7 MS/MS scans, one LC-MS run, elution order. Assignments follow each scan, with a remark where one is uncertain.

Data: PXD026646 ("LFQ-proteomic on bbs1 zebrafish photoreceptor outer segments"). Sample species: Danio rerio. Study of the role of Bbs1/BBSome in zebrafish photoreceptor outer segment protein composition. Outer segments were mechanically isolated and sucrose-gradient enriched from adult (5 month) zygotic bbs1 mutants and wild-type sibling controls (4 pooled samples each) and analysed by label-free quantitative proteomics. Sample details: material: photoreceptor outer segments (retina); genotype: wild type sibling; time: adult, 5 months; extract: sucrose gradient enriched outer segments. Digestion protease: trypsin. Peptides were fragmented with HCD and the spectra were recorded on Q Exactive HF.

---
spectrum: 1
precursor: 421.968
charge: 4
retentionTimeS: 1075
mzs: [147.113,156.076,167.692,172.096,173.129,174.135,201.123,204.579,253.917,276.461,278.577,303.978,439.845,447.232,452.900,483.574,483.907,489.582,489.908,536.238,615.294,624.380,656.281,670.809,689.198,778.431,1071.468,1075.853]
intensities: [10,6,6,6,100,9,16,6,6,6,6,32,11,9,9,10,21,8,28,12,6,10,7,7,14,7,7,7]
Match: unknown

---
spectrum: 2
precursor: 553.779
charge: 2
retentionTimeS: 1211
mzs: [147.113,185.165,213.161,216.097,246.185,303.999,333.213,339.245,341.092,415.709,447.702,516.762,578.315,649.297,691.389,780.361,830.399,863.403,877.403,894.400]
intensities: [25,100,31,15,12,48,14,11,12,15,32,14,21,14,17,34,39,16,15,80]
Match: VINM(+15.99)NDASVK (fairly confident, 90%)
Assignments:
mz,ion
147.11,y1 +K
246.19,y2 +V
333.21,y3 +S
780.36,y7
894.40,y8 +N
447.70,y8^2+
213.16,b2 +VI
830.40,y8-CH4SO
415.71,y8-CH4SO^2+
185.17,a2

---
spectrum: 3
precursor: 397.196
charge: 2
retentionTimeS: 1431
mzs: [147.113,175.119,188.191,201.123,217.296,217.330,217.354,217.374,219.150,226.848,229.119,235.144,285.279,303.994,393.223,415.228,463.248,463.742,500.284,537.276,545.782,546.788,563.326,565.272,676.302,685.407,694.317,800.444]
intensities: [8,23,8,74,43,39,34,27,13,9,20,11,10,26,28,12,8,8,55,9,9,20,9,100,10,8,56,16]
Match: VEGDAFR (leaning, 70%)
Assignments:
mz,ion
175.12,y1 +R
393.22,y3 +AF
565.27,y5 +GD
694.32,y6 +E
229.12,b2 +VE
676.30,y6-H2O
201.12,a2

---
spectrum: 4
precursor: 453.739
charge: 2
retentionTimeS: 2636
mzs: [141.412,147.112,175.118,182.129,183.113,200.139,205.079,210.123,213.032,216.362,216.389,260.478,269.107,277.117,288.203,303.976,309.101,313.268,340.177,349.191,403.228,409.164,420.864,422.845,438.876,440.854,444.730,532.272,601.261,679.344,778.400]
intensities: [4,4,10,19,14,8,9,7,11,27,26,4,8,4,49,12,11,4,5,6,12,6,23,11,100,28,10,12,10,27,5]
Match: QVFEDLR (confident, 99%)
Assignments:
mz,ion
175.12,y1 +R
288.20,y2 +L
403.23,y3 +D
532.27,y4 +E
679.34,y5 +F
340.18,y5^2+
778.40,y6 +V
210.12,b2-H2O
601.26,b5-H2O
200.14,a2
444.73,precursor-H2O^2+

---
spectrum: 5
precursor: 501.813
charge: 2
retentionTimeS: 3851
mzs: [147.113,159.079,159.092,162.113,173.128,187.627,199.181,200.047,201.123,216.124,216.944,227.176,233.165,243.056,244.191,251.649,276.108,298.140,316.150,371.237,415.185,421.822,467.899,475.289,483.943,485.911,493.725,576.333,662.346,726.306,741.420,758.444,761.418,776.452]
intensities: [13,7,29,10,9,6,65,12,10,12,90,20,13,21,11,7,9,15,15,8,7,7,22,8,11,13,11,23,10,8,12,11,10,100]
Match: LLSLTSQLK (leaning, 80%)
Assignments:
mz,ion
147.11,y1 +K
475.29,y4 +SQL
576.33,y5 +T
776.45,y7 +SL
227.18,b2 +LL
758.44,y7-H2O
199.18,a2

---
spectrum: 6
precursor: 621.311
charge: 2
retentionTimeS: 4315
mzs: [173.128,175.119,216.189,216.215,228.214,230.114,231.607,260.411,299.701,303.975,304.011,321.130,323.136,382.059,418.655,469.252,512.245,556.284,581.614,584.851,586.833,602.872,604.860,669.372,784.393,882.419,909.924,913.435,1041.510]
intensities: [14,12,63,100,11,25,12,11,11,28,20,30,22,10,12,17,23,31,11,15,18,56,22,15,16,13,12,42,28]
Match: VTQEDLSFFR (confident, 99%)
Assignments:
mz,ion
175.12,y1 +R
469.25,y3 +FF
556.28,y4 +S
669.37,y5 +L
784.39,y6 +D
913.44,y7 +E
512.25,y8-H2O^2+
173.13,a2

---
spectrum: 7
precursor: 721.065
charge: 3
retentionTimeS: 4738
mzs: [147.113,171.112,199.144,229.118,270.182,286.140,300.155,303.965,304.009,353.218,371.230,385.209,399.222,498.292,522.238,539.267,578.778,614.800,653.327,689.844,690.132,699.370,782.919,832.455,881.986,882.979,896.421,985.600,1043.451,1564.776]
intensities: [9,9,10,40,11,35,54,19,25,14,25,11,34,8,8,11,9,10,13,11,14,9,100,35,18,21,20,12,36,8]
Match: LDAVVVPAGGHC(+57.02)GLLAGTAAAIK (fairly confident, 90%)
Assignments:
mz,ion
147.11,y1 +K
985.60,y11
782.92,y17^2+
832.46,y18^2+ +V
881.99,y19^2+ +V
229.12,b2 +LD
300.16,b3 +A
399.22,b4 +V
498.29,b5 +V
371.23,a4
171.11,int(AV)
199.14,int(VV)
270.18,int(AVV)
286.14,int(DAV)
385.21,int(DAVV)